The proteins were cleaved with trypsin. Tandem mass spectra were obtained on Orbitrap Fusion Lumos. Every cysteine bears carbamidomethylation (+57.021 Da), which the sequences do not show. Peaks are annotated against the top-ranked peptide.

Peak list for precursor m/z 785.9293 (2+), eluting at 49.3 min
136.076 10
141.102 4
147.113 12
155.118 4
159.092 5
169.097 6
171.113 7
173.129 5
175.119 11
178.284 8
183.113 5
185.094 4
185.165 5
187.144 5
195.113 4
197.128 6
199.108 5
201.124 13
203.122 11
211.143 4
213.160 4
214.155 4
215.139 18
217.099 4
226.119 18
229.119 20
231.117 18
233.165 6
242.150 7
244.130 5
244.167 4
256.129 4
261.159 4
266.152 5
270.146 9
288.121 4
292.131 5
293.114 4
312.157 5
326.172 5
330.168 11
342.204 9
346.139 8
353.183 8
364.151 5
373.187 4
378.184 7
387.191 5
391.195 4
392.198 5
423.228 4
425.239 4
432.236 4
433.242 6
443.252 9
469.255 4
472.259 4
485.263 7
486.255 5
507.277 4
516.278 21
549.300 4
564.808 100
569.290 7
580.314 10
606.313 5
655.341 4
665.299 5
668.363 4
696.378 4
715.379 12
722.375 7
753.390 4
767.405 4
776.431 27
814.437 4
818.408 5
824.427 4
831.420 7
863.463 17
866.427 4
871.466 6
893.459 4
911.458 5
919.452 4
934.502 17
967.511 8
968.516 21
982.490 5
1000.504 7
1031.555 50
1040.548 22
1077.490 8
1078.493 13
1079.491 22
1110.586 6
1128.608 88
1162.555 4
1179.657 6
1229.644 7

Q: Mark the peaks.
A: 147.113 y(1) +K; 433.242 y(5); 580.314 y(6) +F; 776.431 y(8) +PV; 863.463 y(9) +S; 432.236 y(9)²⁺; 934.502 y(10) +A; 1031.555 y(11) +P; 516.278 y(11)²⁺; 1128.608 y(12) +P; 564.808 y(12)²⁺; 229.119 b(2) +LN(+0.98); 342.204 b(3) +I; 443.252 b(4) +T; 423.228 y(9)-H2O²⁺; 507.277 y(11)-H2O²⁺; 425.239 b(4)-H2O; 201.124 a(2); 141.102 internal PA-CO; 169.097 internal PA; 171.113 internal TP-CO; 185.094 internal SP; 187.144 internal IT-CO; 195.113 internal PP; 197.128 internal PV; 199.108 internal TP; 215.139 internal IT; 256.129 internal PAS; 266.152 internal PPA; 312.157 internal N(+0.98)IT-H2O; 330.168 internal N(+0.98)IT; 353.183 internal PPAS; 472.259 internal PVFGA

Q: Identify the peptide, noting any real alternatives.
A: LN(+0.98)ITPPASPVFGASAK (prob. 98%)

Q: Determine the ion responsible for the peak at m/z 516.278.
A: m/z 516.278, ion y(11)²⁺, the last 11 residues (PASPVFGASAK), charge 2+.

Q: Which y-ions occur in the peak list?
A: y1, y5, y6, y8, y9, y10, y11 and y12.